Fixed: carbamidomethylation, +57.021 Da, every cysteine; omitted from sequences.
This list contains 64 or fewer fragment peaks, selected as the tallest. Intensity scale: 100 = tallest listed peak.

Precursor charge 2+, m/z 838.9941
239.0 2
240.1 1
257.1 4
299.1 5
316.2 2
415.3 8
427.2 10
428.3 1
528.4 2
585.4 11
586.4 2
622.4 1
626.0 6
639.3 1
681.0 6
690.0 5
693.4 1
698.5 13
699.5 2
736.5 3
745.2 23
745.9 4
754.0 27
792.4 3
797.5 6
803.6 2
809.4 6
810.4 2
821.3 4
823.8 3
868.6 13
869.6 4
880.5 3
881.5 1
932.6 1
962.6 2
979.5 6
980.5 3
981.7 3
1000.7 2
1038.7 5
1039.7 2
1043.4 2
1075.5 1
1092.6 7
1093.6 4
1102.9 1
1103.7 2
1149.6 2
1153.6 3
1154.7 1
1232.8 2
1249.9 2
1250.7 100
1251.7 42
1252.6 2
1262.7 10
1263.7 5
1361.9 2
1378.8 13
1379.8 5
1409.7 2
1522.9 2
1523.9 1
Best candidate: AVQQPDGLAVLGIFLK[Label:13C(6)15N(2)], probability 99%
Chemical formula: C72[13C]6H129N17[15N]2O21
Theoretical neutral mass: 1675.9752 Da
Matched intensity: 90%
Cleavages seen: 14 of 15
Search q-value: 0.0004
Taxon: Homo sapiens
Assignments: 299.1 = b3; 415.3 = y3; 427.2 = b4; 428.3 = b4 M+1; 528.4 = y4; 585.4 = y5; 586.4 = y5 M+1; 626.0 = y12++; 639.3 = b6; 681.0 = y13-H2O++; 690.0 = y13++; 698.5 = y6; 699.5 = y6 M+1; 745.2 = y14-H2O++; 754.0 = y14++; 792.4 = b8-NH3; 797.5 = y7; 803.6 = y15++; 809.4 = b8; 810.4 = b8 M+1; 868.6 = y8; 869.6 = y8 M+1; 880.5 = b9; 881.5 = b9 M+1; 979.5 = b10; 980.5 = b10 M+1; 1038.7 = y10; 1039.7 = y10 M+1; 1075.5 = b11-NH3; 1092.6 = b11; 1093.6 = b11 M+1; 1149.6 = b12; 1153.6 = y11; 1154.7 = y11 M+1; 1232.8 = y12-H2O; 1250.7 = y12; 1251.7 = y12 M+1; 1262.7 = b13; 1263.7 = b13 M+1; 1361.9 = y13-NH3; 1378.8 = y13; 1379.8 = y13 M+1; 1409.7 = b14; 1522.9 = b15; 1523.9 = b15 M+1

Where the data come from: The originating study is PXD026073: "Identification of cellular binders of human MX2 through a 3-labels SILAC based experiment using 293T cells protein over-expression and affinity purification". Taxonomy: Homo sapiens. Sample conditions: strain: 293T; material: cell lysate; extract: streptavidin affinity purification. Proteolysis was carried out with trypsin. For these measurements the instrument was LTQ Orbitrap Velos. The fragment scans are low resolution (about ±0.5 m/z).